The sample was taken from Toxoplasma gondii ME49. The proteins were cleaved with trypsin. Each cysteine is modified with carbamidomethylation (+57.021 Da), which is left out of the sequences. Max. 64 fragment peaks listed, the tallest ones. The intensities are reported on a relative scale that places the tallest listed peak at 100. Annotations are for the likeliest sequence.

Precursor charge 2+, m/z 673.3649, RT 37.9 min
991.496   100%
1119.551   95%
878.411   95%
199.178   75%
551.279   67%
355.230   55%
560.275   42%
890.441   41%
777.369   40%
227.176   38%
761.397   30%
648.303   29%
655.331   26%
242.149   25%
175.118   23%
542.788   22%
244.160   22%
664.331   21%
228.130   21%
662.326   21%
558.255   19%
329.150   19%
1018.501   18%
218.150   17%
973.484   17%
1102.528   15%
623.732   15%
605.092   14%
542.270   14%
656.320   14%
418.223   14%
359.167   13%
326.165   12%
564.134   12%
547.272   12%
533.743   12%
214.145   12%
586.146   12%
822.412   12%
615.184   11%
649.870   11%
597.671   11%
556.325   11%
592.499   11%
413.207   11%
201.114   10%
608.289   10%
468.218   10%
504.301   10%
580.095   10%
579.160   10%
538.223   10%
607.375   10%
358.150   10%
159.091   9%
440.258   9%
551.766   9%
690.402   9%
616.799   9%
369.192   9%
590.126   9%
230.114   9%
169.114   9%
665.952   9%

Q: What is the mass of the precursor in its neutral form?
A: The neutral mass is 1344.715 Da, from (m/z − 1.00728) × 2.

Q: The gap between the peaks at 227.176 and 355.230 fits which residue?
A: The two peaks differ by 128.054; this matches glutamine (Q), residue mass 128.059.

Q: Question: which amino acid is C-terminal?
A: Residue: lysine (K).

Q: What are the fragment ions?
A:
218.150 y2
418.223 y4
547.272 y5
777.369 y7
878.411 y8
991.496 y9
1119.551 y10
560.275 y10++
227.176 b2
355.230 b3
973.484 y9-H2O
1102.528 y10-NH3
551.279 y10-H2O++
551.766 y10-NH3++
199.178 a2
242.149 internal-LQ

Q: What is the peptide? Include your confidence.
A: LLQLTETEAEAK
Probability correct: 99%
Likely also present: LNTQEVECVVR, 2+, precursor 673.84. Ions: y1 175.118, y5 662.326, y6 761.397, y7 890.441, y8 1018.501